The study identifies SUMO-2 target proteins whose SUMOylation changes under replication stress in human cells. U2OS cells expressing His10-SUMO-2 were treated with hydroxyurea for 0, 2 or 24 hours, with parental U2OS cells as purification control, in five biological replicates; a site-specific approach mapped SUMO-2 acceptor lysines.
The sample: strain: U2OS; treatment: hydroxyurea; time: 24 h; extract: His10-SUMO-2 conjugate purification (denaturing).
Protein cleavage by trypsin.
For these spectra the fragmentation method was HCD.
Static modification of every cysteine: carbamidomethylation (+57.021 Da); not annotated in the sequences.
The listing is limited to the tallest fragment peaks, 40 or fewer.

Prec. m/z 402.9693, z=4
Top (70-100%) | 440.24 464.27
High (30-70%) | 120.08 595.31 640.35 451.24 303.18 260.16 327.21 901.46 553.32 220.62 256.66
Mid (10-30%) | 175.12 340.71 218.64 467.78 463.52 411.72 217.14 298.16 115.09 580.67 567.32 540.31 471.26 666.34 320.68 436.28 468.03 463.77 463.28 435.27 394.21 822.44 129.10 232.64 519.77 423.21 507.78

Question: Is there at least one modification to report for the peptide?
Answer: None to report.

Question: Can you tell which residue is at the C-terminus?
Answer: Arginine, written R.

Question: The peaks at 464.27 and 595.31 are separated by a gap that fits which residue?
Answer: The residue matching the gap of 131.04 is methionine (M), residue mass 131.04.

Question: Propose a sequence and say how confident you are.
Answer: GLRHMIGGFSLHQR (99%)

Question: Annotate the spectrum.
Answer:
440.24 → y3+
464.27 → b4+
120.08 → imm F
595.31 → b5+
640.35 → y5+
451.24 → y8++
303.18 → y2+
327.21 → b3+
901.46 → y8+
553.32 → y4+
220.62 → y3++
175.12 → y1+
411.72 → b8++
298.16 → b5++
567.32 → a5+
320.68 → y5++
436.28 → a4+
394.21 → y6++
822.44 → b8+
232.64 → b4++
519.77 → b10-H2O++
423.21 → y3-NH3+
507.78 → y9++

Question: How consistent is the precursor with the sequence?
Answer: theoretical_mz=402.9690; error=+0.9 ppm.

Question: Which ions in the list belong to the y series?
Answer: y1, y2, y3, y4, y5, y6, y8 and y9.

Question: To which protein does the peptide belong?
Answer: Zinc finger protein 445 (ZNF445, P59923), residues 436 to 449.